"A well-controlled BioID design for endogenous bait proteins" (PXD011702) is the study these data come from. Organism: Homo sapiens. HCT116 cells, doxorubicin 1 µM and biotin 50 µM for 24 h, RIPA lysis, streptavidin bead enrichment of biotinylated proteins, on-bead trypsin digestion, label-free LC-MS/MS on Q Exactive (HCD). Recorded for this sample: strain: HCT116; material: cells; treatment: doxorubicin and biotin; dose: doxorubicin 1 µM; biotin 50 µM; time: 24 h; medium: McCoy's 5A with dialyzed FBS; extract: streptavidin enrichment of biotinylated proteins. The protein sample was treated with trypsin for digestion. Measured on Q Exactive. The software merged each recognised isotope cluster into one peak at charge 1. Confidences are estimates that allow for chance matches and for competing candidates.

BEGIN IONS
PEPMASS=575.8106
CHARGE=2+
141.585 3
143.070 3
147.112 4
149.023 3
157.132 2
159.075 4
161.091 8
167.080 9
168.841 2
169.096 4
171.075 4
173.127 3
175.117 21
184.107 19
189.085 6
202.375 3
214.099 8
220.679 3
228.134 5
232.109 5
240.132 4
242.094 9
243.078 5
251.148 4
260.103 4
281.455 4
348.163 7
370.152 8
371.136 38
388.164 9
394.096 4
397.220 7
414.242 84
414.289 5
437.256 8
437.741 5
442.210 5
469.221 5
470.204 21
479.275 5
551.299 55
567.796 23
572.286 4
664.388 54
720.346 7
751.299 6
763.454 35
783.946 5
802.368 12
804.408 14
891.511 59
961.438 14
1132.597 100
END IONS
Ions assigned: 175.117: y1 | 414.242: y4 | 551.299: y5 | 664.388: y6 | 763.454: y7 | 891.511: y8 | 260.103: b2 | 388.164: b3 | 397.220: y4-NH3 | 437.741: y8-NH3 2+ | 242.094: b2-H2O | 243.078: b2-NH3 | 370.152: b3-H2O | 371.136: b3-NH3 | 469.221: b4-H2O | 470.204: b4-NH3 | 720.346: b6-NH3 | 232.109: a2 | 169.096: int. PA | 228.134: int. QV | 240.132: int. PAA | 251.148: int. LH
Suggested sequence: QMQVLHPAAR (99%)
Modified residues: none
Formula: C49H83N17O13S
Theoretical neutral mass: 1149.6077 Da
Precursor mass error: -0.9 ppm
Share of listed intensity explained: 60%
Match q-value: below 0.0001
Source protein: T-complex protein 1 subunit delta (CCT4, P50991)
Taxon: Homo sapiens
Neutral mass: 1149.607 Da
Order not fixed by the main ion series: Q1-M2, P7-A9